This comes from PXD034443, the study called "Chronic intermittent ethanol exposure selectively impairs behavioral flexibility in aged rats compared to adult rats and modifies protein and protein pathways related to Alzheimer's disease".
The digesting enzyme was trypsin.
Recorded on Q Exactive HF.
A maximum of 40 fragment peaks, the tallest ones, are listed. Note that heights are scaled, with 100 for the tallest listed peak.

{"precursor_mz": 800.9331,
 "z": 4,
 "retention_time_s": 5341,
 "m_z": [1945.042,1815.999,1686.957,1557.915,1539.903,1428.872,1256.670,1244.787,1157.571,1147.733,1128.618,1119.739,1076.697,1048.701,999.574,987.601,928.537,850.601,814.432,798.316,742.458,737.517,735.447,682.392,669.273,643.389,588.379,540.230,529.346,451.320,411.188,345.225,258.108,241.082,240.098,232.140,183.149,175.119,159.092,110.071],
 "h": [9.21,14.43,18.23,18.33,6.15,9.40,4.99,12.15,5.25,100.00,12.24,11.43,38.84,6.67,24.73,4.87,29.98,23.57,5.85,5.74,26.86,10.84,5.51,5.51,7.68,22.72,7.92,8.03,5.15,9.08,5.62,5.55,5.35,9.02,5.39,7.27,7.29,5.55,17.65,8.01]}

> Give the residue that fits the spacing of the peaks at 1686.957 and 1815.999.
The gap is 129.042, which matches glutamate (E), residue mass 129.043.

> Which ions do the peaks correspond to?
b5 = 1147.733, b4 = 1076.697, y8 = 928.537, y7 = 742.458, y9 = 999.574, b2 = 850.601, y6 = 643.389, b9 = 1557.915, b10 = 1686.957, immonium W = 159.092, b11 = 1815.999, y10 = 1128.618, b6 = 1244.787, a5 = 1119.739, b1 = 737.517, b8 = 1428.872, b12 = 1945.042, internal PPSEE = 540.230, internal PPSEEE = 669.273, y2 = 232.140, a4 = 1048.701, b9-H2O = 1539.903, internal PPSE = 411.188, y1 = 175.119, y3 = 345.225, internal EQ-H2O = 240.098, internal EQ = 258.108, y5 = 529.346, y11 = 1256.670

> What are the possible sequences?
(tmtpro)-K(tmtpro)LPEAPPSEEEEQEAWVNALLGR, probability 0.99

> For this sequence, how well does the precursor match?
+0.7 ppm, based on a calculated m/z of 800.9325.

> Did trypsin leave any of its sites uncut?
The chain stayed uncut after K1, which makes 1.